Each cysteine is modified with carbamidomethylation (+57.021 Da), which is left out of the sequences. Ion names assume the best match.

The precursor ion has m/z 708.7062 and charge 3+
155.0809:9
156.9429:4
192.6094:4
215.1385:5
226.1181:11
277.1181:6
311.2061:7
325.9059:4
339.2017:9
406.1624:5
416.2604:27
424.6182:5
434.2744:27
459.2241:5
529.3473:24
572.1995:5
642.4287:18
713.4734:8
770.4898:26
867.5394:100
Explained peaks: y4 416.2604 | y5 529.3473 | y6 642.4287 | y7 713.4734 | y8 770.4898 | y9 867.5394 | y9^2 434.2744 | a2 215.1385 | int(PG) 155.0809 | int(PGA) 226.1181 | int(FE) 277.1181 | int(LPGA) 339.2017 | int(FEE) 406.1624
Suggested sequence: ELFEEFDSFLPGAIIGIAR
Certainty: 90%
Mods: none
Molecular formula: C100H150N22O29
Matched intensity: 89%
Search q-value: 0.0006
Measured neutral mass: 2123.097 Da

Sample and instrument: The origin of the sample is Homo sapiens. Sample conditions: strain: HEK293T; material: recombinant protein purified from conditioned medium; genotype: wild type; protein: FBN1 N-terminal fragment. Cleaved with trypsin. The instrument was Q Exactive, and the fragmentation method was HCD.